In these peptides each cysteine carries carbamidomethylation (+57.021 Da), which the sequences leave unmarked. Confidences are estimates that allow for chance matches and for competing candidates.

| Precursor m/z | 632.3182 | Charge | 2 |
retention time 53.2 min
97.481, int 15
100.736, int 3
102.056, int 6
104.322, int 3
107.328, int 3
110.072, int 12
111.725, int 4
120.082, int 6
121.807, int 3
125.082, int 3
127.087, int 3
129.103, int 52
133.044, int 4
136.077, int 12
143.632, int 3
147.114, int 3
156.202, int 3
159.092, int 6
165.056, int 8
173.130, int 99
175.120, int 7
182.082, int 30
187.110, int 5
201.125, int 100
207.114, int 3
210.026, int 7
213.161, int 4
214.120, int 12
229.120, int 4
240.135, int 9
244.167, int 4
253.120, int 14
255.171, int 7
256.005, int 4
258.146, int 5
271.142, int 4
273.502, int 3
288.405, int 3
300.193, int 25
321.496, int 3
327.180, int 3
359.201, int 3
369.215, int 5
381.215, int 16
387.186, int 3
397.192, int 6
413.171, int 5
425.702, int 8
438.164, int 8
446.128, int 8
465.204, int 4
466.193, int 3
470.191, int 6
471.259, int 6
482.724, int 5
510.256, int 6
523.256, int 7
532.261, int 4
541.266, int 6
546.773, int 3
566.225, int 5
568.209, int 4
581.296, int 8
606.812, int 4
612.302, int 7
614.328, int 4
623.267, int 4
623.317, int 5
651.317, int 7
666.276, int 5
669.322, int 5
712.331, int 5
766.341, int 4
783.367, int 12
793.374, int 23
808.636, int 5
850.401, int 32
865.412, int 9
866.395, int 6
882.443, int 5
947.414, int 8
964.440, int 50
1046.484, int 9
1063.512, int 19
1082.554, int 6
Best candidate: SLVNGPDAEKAY
Estimated confidence: firm, 99%
Alternatives: none
PTMs: none
Monoisotopic mass: 1262.6143 Da
Mass error: +6.0 ppm
Share of listed intensity explained: 65%
Bonds covered: 9 of 11
Peak identities:
m/z 182.082: y1
m/z 253.120: y2
m/z 381.215: y3
m/z 510.256: y4
m/z 581.296: y5
m/z 793.374: y7
m/z 397.192: y7 2+
m/z 850.401: y8
m/z 425.702: y8 2+
m/z 964.440: y9
m/z 482.724: y9 2+
m/z 1063.512: y10
m/z 532.261: y10 2+
m/z 201.125: b2
m/z 300.193: b3
m/z 471.259: b5
m/z 1082.554: b11
m/z 947.414: y9-NH3
m/z 1046.484: y10-NH3
m/z 523.256: y10-H2O 2+
m/z 865.412: b9-H2O
m/z 866.395: b9-NH3
m/z 173.130: a2
m/z 623.317: prec-H2O 2+
m/z 213.161: internal-LV
m/z 214.120: internal-VN
m/z 240.135: internal-EK-H2O
m/z 258.146: internal-EK
m/z 271.142: internal-VNG
m/z 413.171: internal-PDAE
m/z 541.266: internal-PDAEK
m/z 612.302: internal-PDAEKA
m/z 102.056: immonium E
m/z 136.077: immonium Y

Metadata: The protease here was trypsin. The instrument in this experiment was Q Exactive; ions were fragmented by HCD.